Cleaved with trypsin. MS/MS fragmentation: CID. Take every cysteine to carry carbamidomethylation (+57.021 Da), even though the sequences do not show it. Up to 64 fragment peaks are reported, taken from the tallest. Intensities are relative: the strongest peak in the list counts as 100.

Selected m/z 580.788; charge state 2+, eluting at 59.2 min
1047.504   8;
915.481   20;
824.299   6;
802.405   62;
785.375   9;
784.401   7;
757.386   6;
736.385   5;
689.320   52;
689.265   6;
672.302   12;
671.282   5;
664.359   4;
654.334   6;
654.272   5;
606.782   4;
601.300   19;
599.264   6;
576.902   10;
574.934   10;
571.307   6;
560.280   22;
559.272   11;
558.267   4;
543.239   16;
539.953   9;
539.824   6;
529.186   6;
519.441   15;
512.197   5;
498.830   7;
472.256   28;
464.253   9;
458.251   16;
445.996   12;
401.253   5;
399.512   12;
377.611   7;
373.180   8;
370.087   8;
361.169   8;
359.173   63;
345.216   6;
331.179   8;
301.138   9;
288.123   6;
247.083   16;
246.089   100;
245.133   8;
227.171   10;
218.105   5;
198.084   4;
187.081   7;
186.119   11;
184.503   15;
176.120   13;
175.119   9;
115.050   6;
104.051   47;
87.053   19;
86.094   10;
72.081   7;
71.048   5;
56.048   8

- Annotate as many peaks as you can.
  {"y1 +R": 175.12, "y5": 560.28, "y6 +E": 689.32, "y7 +L": 802.41, "y8 +I": 915.48, "y8++": 458.25, "b1 +(carb)-A": 115.05, "b2 +M": 246.09, "b3 +I": 359.17, "b4 +L": 472.26, "b5 +E": 601.30, "y6-NH3": 672.30, "y7-H2O": 784.40, "y7-NH3": 785.38, "b6-H2O": 654.33, "a3": 331.18, "int MI": 245.13, "immonium L/I": 86.09, "immonium M": 104.05}

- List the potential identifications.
  (carb)-AMILEAQGER (0.90)

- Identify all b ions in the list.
  b1, b2, b3, b4 and b5.